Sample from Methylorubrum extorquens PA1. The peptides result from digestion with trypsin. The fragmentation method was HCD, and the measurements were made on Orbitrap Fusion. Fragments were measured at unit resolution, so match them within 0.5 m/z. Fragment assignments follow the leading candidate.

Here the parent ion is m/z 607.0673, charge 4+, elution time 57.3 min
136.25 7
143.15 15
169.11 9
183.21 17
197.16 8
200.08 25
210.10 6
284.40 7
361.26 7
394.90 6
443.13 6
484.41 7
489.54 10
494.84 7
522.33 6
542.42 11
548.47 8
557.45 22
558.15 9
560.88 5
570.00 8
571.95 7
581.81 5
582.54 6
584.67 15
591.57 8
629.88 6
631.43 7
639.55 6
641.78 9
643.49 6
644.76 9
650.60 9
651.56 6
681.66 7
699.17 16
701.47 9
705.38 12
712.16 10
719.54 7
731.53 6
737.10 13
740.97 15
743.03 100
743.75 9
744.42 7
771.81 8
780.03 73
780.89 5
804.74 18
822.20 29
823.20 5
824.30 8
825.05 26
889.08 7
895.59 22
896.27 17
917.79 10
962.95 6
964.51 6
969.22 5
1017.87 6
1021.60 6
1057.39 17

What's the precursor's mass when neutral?
2424.240 Da, i.e. (m/z − 1.00728) × 4.

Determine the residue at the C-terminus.
R, arginine.

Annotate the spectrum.
y4 (489.54); y6 +TE (719.54); y8 +VV (917.79); y11++ +RPE (650.60); y13++ +LE (771.81); y14++ +T (822.20); y18++ (1057.39); y18+++ (705.38); y19+++ +L (743.03); b8++ (443.13); b14++ (804.74); b17++ +VTE (969.22); y6-H2O (701.47); b2-NH3 (183.21); y11-H2O++ or b11++ (641.78); y15++ or b16-H2O++ (895.59)

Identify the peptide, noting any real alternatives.
AQLADHFTLERPEVVTEQVSR (confident)

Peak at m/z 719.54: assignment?
The peak at m/z 719.54 is y6: the last 6 residues (TEQVSR), charge 1+.